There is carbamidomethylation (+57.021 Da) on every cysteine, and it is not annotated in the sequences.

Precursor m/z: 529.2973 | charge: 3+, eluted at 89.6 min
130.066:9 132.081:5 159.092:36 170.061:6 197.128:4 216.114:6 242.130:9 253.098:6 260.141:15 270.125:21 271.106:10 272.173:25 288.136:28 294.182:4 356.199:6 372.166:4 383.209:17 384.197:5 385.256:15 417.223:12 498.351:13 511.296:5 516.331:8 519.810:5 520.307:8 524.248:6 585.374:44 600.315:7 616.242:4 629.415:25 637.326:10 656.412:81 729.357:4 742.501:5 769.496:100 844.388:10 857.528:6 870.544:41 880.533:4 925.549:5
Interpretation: FRIVLLDESFHPL
Confidence: probable, 90%
Matched intensity: 10%
Bond coverage: 5 of 12
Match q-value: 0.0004
From protein: Alpha-2-macroglobulin (A2M, Q7SIH1)
Position in protein: 146-158
Observed mass: 1584.870 Da
Fragment ions:
* 516.331 = b4
* 600.315 = y5
* 629.415 = b5
* 729.357 = y6
* 742.501 = b6
* 844.388 = y7
* 857.528 = b7

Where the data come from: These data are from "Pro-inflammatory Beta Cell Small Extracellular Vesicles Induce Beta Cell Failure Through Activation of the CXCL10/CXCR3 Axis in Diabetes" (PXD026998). The sample was taken from Mus musculus. Sample details: strain: MIN6; material: small extracellular vesicles from beta cells; treatment: pro-inflammatory cytokines. Digestion protease: trypsin. The mass spectrometer used was Orbitrap Fusion Lumos, with HCD as the fragmentation method.